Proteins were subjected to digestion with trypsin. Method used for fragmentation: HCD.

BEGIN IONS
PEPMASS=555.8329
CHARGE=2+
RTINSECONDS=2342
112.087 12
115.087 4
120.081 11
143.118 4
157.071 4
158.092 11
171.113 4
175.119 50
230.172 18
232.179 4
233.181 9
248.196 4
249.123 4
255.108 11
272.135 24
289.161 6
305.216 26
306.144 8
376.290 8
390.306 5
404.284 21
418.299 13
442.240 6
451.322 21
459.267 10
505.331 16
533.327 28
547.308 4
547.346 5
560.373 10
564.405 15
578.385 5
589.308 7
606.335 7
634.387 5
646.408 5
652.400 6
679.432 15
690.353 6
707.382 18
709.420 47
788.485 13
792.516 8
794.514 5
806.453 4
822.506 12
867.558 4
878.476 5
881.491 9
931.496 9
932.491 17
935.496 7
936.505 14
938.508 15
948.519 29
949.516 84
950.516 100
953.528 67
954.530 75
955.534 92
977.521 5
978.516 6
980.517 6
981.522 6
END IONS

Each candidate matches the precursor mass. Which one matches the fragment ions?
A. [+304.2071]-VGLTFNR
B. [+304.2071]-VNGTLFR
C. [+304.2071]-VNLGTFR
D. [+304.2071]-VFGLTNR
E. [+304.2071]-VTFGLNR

[+304.2071]-VTFGLNR (E). Series b and y, matched ions: 5 for A, 3 for B, 3 for C, 5 for D and 10 for E.

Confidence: confident
Explained peaks: 112.087 R-NH3 immonium; 120.081 F immonium; 158.092 y1-NH3; 175.119 y1; 272.135 y2-NH3; 289.161 y2; 305.216 intact tag; 306.144 internal TFG; 376.290 a1; 404.284 b1; 442.240 y4-NH3; 459.267 y4; 505.331 b2; 589.308 y5-NH3; 606.335 y5; 634.387 b3-H2O; 652.400 b3; 690.353 y6-NH3; 707.382 y6; 709.420 b4; 794.514 a5; 822.506 b5